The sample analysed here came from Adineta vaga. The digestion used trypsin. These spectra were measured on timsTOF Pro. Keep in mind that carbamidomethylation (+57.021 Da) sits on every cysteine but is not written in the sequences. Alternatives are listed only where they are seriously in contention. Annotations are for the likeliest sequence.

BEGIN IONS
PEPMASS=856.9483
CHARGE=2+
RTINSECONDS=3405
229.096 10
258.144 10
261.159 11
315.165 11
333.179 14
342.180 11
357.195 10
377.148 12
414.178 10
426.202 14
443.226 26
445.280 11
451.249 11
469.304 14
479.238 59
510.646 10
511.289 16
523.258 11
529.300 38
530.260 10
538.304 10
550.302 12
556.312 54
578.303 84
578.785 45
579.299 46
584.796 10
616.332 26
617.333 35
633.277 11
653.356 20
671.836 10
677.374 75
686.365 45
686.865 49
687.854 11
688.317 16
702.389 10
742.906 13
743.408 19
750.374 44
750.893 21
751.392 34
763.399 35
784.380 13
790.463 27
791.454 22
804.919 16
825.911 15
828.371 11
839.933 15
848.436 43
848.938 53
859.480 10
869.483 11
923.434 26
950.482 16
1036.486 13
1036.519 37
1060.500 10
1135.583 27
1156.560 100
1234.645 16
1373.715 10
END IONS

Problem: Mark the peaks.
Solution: b2 (229.096); y2-H2O (258.144); y3-H2O (315.165); y3 (333.179); b3 (342.180); b4 (479.238); y5-H2O (511.289); y5 (529.300); b5 (578.303); y6 (616.332); b6 (677.374); y12²⁺ (686.365); y12²⁺ isotope (686.865); y13²⁺ (742.906); y13²⁺ isotope (743.408); y7 (763.399); b7 (790.463); prec-NH3²⁺ (848.436); prec-NH3²⁺ isotope (848.938); y8 (923.434); b8 (950.482); y9 (1036.519); y10 (1135.583); y11 (1234.645)

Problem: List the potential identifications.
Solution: NNLHVVLCFSPVGEK (confidence 0.99)

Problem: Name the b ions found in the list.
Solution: b2, b3, b4, b5, b6, b7 and b8.